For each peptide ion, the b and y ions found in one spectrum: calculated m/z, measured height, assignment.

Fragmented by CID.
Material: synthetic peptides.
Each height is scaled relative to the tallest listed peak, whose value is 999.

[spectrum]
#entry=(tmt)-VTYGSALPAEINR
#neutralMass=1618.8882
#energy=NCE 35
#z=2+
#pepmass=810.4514
|mass|Int.|annotation|
|-----|-----|-----|
|329.239|333|b1+|
|402.246|250|y3+|
|430.286|416|b2+|
|531.289|83|y4+|
|593.350|250|b3+|
|650.371|166|b4+|
|699.378|749|y6+|
|737.403|416|b5+|
|883.500|166|y8+|
|921.524|999|b7+|
|970.532|166|y9+|
|1027.553|500|y10+|
|1190.616|500|y11+|
|1218.657|250|b10+|
|1291.664|749|y12+|
|1445.784|333|b12+|

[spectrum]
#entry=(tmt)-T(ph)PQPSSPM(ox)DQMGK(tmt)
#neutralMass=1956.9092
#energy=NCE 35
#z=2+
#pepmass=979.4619
|mass|Int.|annotation|
|-----|-----|-----|
|376.276|60|y1+|
|411.184|559|b1+|
|433.297|70|y2+|
|526.259|10|y7++|
|564.338|40|y3+|
|569.775|20|y8++|
|636.296|410|b3+|
|661.818|60|y10++|
|692.396|460|y4+|
|725.847|40|y11++|
|733.348|30|b4+|
|774.373|130|y12++|
|807.423|50|y5+|
|820.380|80|b5+|
|907.412|270|b6+|
|954.459|50|y6+|
|1051.511|190|y7+|
|1138.543|110|y8+|
|1151.500|20|b8+|
|1225.575|30|y9+|
|1266.527|220|b9+|
|1322.628|569|y10+|
|1394.586|20|b10+|
|1450.687|10|y11+|
|1525.627|40|b11+|
|1547.740|999|y12+|
|1582.648|30|b12+|

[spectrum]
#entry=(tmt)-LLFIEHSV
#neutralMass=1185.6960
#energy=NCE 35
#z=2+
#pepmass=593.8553
|mass|Int.|annotation|
|-----|-----|-----|
|205.118|10|y2+|
|342.177|90|y3+|
|343.254|50|b1+|
|456.338|30|b2+|
|471.220|30|y4+|
|491.800|999|b6++|
|535.316|739|b7++|
|603.407|70|b3+|
|716.491|180|b4+|
|731.372|10|y6+|
|844.456|50|y7+|
|845.533|579|b5+|
|982.592|50|b6+|

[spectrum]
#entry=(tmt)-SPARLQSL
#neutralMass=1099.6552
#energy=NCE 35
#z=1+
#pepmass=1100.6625
|mass|Int.|annotation|
|-----|-----|-----|
|317.202|133|b1+|
|414.255|20|b2+|
|485.292|184|b3+|
|616.378|133|y5+|
|641.393|754|b4+|
|687.415|61|y6+|
|754.477|357|b5+|
|784.468|877|y7+|
|882.536|500|b6+|
|969.568|999|b7+|

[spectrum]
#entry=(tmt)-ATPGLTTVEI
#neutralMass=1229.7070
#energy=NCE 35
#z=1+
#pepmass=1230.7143
|mass|Int.|annotation|
|-----|-----|-----|
|402.255|150|b2+|
|556.329|90|b4+|
|669.413|230|b5+|
|770.461|250|b6+|
|829.467|400|y8+|
|871.509|380|b7+|
|930.514|150|y9+|
|970.577|729|b8+|
|1099.620|999|b9+|

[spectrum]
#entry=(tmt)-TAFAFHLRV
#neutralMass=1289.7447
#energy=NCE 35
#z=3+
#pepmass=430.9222
|mass|Int.|annotation|
|-----|-----|-----|
|262.669|539|y4++|
|274.187|60|y2+|
|331.218|30|b1+|
|336.203|490|y5++|
|371.722|140|y6++|
|387.271|669|y3+|
|402.255|460|b2+|
|445.256|30|y7++|
|452.748|240|b6++|
|480.774|20|y8++|
|509.290|30|b7++|
|524.330|979|y4+|
|549.323|500|b3+|
|587.340|50|b8++|
|620.361|999|b4+|
|671.399|270|y5+|
|742.436|80|y6+|
|767.429|420|b5+|